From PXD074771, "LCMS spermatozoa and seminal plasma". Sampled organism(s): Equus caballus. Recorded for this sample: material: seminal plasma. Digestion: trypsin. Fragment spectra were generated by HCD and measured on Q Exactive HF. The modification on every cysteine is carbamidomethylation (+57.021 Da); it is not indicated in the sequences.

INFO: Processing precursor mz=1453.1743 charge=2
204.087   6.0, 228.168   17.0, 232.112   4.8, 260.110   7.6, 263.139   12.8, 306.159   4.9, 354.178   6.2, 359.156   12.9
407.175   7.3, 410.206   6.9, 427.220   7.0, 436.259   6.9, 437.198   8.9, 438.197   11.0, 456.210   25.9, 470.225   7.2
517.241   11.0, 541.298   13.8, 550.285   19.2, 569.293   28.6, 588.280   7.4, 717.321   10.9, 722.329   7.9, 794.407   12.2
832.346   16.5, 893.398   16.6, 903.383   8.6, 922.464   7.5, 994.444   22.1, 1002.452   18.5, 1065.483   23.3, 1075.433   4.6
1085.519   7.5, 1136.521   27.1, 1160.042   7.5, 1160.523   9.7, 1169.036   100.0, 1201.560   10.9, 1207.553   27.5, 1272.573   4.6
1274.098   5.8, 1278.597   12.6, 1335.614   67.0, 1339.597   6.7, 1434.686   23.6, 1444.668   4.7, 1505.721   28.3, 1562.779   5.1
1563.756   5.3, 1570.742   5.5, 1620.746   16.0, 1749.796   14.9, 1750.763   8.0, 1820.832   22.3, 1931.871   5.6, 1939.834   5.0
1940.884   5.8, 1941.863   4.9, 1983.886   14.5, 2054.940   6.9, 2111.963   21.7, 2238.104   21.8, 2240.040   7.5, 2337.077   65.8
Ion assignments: y2 (306.159); y3 (437.198); y4 (550.285); y6 (722.329); y8 (893.398); y9 (994.444); y10 (1065.483); y11 (1136.521); y12 (1207.553); y13 (1278.597); y14 (1335.614); y15 (1434.686); y16 (1505.721); y17 (1620.746); y18 (1749.796); y19 (1820.832); y20 (1983.886); y21 (2054.940); y22 (2111.963); y25 (2337.077); y25^2 (1169.036); y27^2 (1274.098); b4 (359.156); b5 (456.210); b6 (569.293); b9 (794.407); b11 (922.464); b12 (1085.519); b17 (1570.742); y25-H2O^2 (1160.042); y25-NH3^2 (1160.523); b5-H2O (438.197); a6 (541.298); precursor-NH3^2 (1444.668); int. PGAGA (354.178); int. PIPGA (436.259); int. PGAGAY (517.241)
Peptide: VGDSPIPGAGAYAEDAVGAAAATGNGDIMMR
Reliability: confident, 99%
Modifications: none; Formula: C121H193N35O44S2; Monoisotopic mass: 2904.3382 Da; Error: -1.4 ppm; Explained intensity: 76%; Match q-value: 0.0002; Source protein: N(4)-(Beta-N-acetylglucosaminyl)-L-asparaginase (AGA, A0A5F5PLI4); Residues: 235-265; Taxon: Equus caballus; Neutral mass: 2904.334 Da; Order not fixed by the main ion series: V1-S4, P7-A9, G24-N25, G26-D27, M30-R31